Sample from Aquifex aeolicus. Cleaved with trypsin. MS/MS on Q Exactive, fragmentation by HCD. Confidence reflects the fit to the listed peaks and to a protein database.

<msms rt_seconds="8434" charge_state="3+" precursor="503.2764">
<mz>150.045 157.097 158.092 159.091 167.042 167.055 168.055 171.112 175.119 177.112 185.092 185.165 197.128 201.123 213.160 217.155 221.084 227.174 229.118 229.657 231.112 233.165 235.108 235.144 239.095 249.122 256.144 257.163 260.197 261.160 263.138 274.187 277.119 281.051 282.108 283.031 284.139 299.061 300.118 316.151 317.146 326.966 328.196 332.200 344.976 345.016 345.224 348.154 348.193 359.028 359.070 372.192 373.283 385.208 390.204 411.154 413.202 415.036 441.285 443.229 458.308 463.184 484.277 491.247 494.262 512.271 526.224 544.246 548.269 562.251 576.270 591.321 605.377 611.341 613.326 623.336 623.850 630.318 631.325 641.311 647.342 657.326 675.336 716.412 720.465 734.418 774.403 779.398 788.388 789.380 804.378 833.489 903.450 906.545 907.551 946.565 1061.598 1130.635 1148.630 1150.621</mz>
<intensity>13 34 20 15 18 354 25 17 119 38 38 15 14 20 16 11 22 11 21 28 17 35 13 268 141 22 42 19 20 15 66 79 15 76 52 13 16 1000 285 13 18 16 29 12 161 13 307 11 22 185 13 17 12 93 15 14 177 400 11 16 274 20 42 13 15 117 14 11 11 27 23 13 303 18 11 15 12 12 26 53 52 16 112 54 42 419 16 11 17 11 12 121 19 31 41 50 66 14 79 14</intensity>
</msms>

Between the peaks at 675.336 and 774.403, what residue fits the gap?
That is a gap of 99.067, so it matches valine (V) (residue mass 99.068).

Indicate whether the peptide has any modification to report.
No, none.

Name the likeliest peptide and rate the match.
{"VYPSDLVEFLAVR": "99%"}

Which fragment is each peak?
158.092 -> y1-NH3, 175.119 -> y1, 229.657 -> y4^2, 235.144 -> a2, 257.163 -> y2-NH3, 263.138 -> b2, 274.187 -> y2, 282.108 -> internal-PSD-H2O, 300.118 -> internal-PSD, 316.151 -> internal-SDL, 328.196 -> y3-NH3, 332.200 -> a3, 345.224 -> y3, 348.154 -> internal-YPS, 372.192 -> internal-EFL-H2O, 390.204 -> internal-EFL, 413.202 -> internal-PSDL, 441.285 -> y4-NH3, 458.308 -> y4, 463.184 -> internal-YPSD, 512.271 -> internal-PSDLV, 544.246 -> b5-H2O, 562.251 -> b5, 605.377 -> y5, 641.311 -> internal-PSDLVE, 647.342 -> a6, 657.326 -> b6-H2O, 675.336 -> b6, 716.412 -> y6-H2O, 734.418 -> y6, 774.403 -> b7, 833.489 -> y7, 903.450 -> b8, 946.565 -> y8, 1061.598 -> y9, 1148.630 -> y10

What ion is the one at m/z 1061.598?
What appears at m/z 1061.598 is y9, namely the last 9 residues (DLVEFLAVR), charge 1+.

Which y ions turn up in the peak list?
y1, y2, y3, y4, y5, y6, y7, y8, y9 and y10.